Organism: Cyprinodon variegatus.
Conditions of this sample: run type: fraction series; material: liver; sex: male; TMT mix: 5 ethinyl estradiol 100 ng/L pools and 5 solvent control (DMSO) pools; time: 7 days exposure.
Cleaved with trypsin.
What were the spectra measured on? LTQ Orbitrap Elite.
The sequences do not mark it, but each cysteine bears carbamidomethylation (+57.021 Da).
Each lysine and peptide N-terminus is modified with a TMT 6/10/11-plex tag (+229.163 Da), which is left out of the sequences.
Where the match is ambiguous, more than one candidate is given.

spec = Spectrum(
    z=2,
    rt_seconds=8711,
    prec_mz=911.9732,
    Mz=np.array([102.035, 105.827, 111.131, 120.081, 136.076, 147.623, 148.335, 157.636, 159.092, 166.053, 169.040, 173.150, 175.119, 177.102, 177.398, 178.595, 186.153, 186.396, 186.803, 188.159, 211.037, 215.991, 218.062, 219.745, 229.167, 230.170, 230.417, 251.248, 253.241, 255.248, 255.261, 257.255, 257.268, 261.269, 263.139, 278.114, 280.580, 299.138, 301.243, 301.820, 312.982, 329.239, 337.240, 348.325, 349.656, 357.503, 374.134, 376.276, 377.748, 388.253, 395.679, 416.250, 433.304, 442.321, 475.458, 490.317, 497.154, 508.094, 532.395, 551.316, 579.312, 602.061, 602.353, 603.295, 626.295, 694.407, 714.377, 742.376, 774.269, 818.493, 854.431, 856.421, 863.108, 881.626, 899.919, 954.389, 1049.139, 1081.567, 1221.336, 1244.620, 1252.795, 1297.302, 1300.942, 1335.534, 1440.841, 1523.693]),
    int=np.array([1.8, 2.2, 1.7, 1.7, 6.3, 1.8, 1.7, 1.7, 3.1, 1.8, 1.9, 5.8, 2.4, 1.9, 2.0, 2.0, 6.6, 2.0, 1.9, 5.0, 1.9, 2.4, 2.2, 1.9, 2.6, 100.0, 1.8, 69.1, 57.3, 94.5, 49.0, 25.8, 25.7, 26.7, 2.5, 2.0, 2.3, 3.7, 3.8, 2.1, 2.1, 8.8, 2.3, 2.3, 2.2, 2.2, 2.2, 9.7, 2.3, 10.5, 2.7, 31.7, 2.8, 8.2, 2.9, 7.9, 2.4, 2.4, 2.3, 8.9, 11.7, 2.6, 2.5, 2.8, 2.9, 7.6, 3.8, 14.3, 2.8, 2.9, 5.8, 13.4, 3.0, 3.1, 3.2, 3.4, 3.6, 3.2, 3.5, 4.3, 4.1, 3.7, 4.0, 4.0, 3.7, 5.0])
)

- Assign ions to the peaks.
  230.170 = tag ion | 416.250 = b1 | 742.376 = b3 | 856.421 = b4 | 579.312 = b2 | 388.253 = a1 | 376.276 = y1 | 551.316 = a2 | 490.317 = y2 | 694.407 = y4 | 136.076 = imm. Y | 854.431 = y5 | 1244.620 = y8 | 714.377 = a3 | 1081.567 = y7 | 159.092 = imm. W | 120.081 = imm. F

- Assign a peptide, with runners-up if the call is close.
  WYYNLCGFNK, confident

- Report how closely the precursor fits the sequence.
  Calculated m/z: 911.9712; error: +2.2 ppm.

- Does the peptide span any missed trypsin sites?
  There are none.

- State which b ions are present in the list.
  b1, b2, b3 and b4.